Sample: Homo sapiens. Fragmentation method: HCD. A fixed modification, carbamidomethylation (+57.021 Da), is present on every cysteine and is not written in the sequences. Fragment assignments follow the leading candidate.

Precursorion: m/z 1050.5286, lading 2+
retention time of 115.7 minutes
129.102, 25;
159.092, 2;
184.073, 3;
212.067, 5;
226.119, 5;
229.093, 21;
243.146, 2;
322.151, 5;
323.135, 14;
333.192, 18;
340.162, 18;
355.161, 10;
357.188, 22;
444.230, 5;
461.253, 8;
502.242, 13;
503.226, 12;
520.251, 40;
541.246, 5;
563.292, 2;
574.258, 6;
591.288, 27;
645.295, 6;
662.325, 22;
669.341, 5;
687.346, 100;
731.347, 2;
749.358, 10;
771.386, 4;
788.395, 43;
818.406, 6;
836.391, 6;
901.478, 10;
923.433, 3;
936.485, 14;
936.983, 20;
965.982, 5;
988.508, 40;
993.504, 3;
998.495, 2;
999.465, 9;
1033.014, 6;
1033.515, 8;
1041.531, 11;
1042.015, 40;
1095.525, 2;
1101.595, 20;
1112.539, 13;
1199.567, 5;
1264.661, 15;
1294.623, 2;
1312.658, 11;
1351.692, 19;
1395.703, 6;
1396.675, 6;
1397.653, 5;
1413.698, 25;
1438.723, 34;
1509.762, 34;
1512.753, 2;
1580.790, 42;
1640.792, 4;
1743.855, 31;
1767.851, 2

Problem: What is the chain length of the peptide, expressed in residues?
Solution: 18 residues.

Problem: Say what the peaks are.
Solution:
- 129.102: y1-H2O
- 159.092: W immonium
- 212.067: b2-NH3
- 229.093: b2
- 243.146: internal NK
- 333.192: y2
- 340.162: b3-NH3
- 355.161: internal PEQ
- 357.188: b3
- 461.253: y3
- 502.242: b4-H2O
- 503.226: b4-NH3
- 520.251: b4
- 563.292: a5
- 574.258: b5-NH3
- 591.288: b5
- 645.295: b6-NH3
- 662.325: b6
- 669.341: y5-H2O
- 687.346: y5
- 731.347: b7-H2O
- 749.358: b7
- 788.395: y6
- 836.391: b8
- 901.478: y7
- 936.485: y16++
- 936.983: y16++ 13C
- 988.508: y8
- 993.504: y17++
- 1042.015: precursor-NH3++
- 1101.595: y9
- 1112.539: b10
- 1199.567: b11
- 1264.661: y10
- 1312.658: b12
- 1351.692: y11
- 1395.703: b13-H2O
- 1396.675: b13-NH3
- 1413.698: b13
- 1438.723: y12
- 1509.762: y13
- 1580.790: y14
- 1743.855: y15
- 1767.851: b16

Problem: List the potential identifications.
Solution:
1. NNKYAASSYLSLTPEQWK | 0.99

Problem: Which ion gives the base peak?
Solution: m/z 687.346: y5, the last 5 residues (PEQWK), charge 1+.